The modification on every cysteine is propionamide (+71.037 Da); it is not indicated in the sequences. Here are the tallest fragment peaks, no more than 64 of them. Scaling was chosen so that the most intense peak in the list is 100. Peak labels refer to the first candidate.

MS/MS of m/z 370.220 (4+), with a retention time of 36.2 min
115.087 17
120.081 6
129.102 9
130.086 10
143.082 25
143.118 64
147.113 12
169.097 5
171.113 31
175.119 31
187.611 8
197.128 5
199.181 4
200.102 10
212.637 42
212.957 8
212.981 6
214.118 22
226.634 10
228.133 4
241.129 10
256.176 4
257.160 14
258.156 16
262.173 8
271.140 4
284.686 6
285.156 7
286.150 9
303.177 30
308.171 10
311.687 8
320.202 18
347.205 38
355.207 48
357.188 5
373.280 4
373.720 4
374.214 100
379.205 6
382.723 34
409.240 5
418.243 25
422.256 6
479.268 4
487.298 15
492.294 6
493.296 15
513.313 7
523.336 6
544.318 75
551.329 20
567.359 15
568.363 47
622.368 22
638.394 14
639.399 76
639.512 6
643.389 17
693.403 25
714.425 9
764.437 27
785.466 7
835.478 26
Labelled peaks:
y1	175.119
y2	303.177
y3	374.214
y3 2+	187.611
y4	487.298
y5	544.318
y6	643.389
y7	714.425
y8	785.466
b2	258.156
b3	355.207
b4 2+	226.634
b5	551.329
b6	622.368
b6 2+	311.687
b7	693.403
b7 2+	347.205
b8	764.437
b8 2+	382.723
b9	835.478
b9 2+	418.243
y2-NH3	286.150
y3-NH3	357.188
b2-NH3	241.129
b8-H2O 2+	373.720
b9-H2O 2+	409.240
a5	523.336
int AA-CO	115.087
int AA	143.082
int VA-CO	143.118
int VA	171.113
int PV	197.128
int AQ	200.102
int AAA	214.118
int AVG	228.133
int AAAA	285.156
Leading candidate: TRPPVAAAAVGLAQR (confident)
Calculated monoisotopic mass: 1476.8525 Da
Share of listed intensity explained: 69%
Backbone bonds with an ion: 13 of 14
From protein: Medium-chain specific acyl-CoA dehydrogenase, mitochondrial (ACADM, Q3SZB4)
Location: 280-294
Order taken from the database: T1-R2

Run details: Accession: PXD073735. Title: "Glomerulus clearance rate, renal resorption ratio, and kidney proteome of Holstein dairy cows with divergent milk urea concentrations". Sample source (organism): Bos taurus. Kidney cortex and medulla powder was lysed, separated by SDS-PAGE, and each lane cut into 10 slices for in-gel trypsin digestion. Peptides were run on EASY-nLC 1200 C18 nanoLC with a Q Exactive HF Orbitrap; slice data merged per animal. The peptides come from proteins digested with trypsin. Instrument used: Q Exactive HF.